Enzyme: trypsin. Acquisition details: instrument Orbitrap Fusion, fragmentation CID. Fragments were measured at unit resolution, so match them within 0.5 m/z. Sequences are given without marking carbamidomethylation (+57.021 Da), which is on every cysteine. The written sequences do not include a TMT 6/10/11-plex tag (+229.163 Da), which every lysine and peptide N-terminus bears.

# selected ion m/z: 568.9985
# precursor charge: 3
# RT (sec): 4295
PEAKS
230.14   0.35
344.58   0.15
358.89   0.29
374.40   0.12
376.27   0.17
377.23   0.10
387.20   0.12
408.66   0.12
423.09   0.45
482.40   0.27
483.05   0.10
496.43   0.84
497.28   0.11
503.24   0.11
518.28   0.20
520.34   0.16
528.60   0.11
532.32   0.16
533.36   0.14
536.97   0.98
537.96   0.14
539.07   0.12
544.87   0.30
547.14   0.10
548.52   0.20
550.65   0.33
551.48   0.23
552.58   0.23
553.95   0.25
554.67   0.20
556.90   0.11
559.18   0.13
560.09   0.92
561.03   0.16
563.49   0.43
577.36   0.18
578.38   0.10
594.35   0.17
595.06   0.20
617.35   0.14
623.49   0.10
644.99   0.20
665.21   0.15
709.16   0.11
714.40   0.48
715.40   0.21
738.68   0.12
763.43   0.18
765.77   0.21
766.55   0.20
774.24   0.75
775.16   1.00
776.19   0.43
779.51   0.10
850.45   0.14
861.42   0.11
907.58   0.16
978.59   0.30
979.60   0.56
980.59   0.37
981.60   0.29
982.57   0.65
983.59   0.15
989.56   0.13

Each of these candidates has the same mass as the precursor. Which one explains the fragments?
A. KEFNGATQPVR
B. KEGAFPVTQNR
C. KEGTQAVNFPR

Best fit: B
Count the b and y ions that match: 5 for A, 15 for B and 7 for C.

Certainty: very strong, 99%
Ions assigned: b2++ 358.89, b4++ 423.09, b5++ 496.43, y4+ 518.28, b6++ 544.87, y10++ 560.09, b7++ 594.35, y5+ 617.35, b8++ 644.99, b9++ 709.16, y6+ 714.40, y6+ iso1 715.40, y7+ 861.42, y9+ 989.56